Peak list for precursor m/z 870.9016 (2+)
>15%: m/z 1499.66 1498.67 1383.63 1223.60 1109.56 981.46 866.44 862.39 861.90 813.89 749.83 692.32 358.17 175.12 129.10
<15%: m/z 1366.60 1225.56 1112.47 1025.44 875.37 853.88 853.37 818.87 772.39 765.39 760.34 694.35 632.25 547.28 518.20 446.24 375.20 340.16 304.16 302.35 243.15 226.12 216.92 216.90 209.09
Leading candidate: NKDC[Carbamidomethyl]NKDTAFTAAER
Assignment confidence: 99%
Theoretical neutral mass: 1739.7897 Da; Precursor mass error: -0.6 ppm; Matched intensity: 78%; Bonds covered: 14 of 14; Precursor neutral mass: 1739.789 Da; Order not fixed by the main ion series: none
Peak assignments: 175.12 y(1), 304.16 y(2), 375.20 y(3), 446.24 y(4), 547.28 y(5), 694.35 y(6), 765.39 y(7), 866.44 y(8), 981.46 y(9), 1109.56 y(10), 1223.60 y(11), 1383.63 y(12), 692.32 y(12)++, 1498.67 y(13), 749.83 y(13)++, 813.89 y(14)++, 243.15 b(2), 358.17 b(3), 518.20 b(4), 632.25 b(5), 760.34 b(6), 875.37 b(7), 1366.60 b(12), 226.12 b(2)-NH3, 340.16 b(3)-H2O, 861.90 parent-H2O++, 862.39 parent-NH3++

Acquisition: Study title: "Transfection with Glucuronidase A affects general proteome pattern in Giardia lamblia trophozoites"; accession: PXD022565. The biological material was derived from Giardia duodenalis assemblage B. The sample: strain: WBC6; material: trophozoites; genotype: wild type (untransfected); medium: modified TYI-S-33. The protease used was trypsin. Tandem mass spectra were obtained on Q Exactive HF by means of HCD fragmentation.